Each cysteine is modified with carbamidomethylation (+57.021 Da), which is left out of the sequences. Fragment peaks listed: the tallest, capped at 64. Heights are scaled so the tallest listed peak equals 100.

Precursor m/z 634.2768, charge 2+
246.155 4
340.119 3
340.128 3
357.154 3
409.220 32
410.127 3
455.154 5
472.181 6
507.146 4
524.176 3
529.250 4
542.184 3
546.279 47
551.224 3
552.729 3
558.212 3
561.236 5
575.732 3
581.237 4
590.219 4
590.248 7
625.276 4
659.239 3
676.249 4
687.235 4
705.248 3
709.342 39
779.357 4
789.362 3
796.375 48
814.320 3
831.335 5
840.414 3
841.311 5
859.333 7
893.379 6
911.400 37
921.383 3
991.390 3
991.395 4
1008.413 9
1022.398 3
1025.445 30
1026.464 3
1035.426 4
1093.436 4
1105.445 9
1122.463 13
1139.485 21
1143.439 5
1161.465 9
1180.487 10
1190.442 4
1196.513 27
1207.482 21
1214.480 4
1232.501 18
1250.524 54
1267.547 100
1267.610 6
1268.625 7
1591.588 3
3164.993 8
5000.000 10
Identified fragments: 246.155 y2 +AR, 409.220 y3 +Y, 546.279 y4 +H, 709.342 y5 +Y, 796.375 y6 +S, 911.400 y7 +D, 1025.445 y8 +N, 1139.485 y9 +N, 1196.513 y10 +G, 357.154 b4, 472.181 b5 +D, 859.333 b8 +SYH, 1022.398 b9 +Y, 1093.436 b10 +A, 529.250 y4-NH3, 1008.413 y8-NH3, 1122.463 y9-NH3, 590.248 y10-NH3++, 340.128 b4-NH3, 455.154 b5-NH3, 542.184 b6-NH3, 705.248 b7-NH3, 831.335 a8, 625.276 p-H2O++, 1267.547 p, 551.224 int SYHY
Leading candidate: AGNNDSYHYAR, probability 99%
Modifications: none | Chemical formula: C53H74N18O19 | Cleavages seen: 10 of 10 | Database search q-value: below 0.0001 | Neutral mass: 1266.539 Da

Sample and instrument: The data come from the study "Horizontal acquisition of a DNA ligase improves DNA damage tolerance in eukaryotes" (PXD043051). The sample under study is from Adineta vaga. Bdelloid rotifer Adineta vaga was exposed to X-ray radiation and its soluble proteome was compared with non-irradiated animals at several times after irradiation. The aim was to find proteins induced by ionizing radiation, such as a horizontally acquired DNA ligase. Sample conditions: material: whole animal soluble protein extract. enzyme=trypsin. For these measurements the instrument was timsTOF Pro.